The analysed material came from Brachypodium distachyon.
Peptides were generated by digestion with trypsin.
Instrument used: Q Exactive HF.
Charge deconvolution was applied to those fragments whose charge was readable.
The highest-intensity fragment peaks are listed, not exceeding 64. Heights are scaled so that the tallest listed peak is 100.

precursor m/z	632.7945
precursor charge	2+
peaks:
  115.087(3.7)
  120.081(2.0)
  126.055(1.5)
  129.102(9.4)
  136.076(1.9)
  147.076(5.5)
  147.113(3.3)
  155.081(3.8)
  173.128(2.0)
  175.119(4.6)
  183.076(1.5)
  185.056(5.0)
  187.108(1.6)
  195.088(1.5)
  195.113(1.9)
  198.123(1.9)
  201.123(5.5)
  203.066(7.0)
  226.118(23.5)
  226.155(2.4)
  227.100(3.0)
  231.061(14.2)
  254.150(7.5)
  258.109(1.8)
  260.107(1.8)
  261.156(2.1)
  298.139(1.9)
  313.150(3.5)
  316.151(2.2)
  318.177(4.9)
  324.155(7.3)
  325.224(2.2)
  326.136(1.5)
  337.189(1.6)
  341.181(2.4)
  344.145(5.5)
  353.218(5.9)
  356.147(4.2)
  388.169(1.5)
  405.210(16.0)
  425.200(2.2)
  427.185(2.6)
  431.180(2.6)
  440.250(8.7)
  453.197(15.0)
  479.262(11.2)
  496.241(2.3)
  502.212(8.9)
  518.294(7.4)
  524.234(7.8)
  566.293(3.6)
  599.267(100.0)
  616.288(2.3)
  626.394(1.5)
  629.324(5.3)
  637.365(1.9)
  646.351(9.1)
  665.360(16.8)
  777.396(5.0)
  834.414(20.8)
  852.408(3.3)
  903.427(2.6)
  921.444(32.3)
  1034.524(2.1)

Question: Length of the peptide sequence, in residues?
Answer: A total of 12 residues.

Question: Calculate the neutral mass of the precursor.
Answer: It comes to 1263.574 Da, via (m/z − 1.00728) × 2.

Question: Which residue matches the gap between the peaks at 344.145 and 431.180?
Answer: The gap amounts to 87.035; the matching residue is serine (S) at residue mass 87.032.

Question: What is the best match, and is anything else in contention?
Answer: DDLSGMQLSGNK - confident

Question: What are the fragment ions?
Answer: y1-H2O+ at 129.102, y1+ at 147.113, a2+ at 203.066, b2+ at 231.061, y2+ at 261.156, a3+ at 316.151, y3+ at 318.177, b3-H2O+ at 326.136, b3+ at 344.145, y4+ at 405.210, b4+ at 431.180, y5+ at 518.294, y6-NH3+ at 629.324, y6+ at 646.351, y7+ at 777.396, y8+ at 834.414, y9-H2O+ at 903.427, y9+ at 921.444, y10+ at 1034.524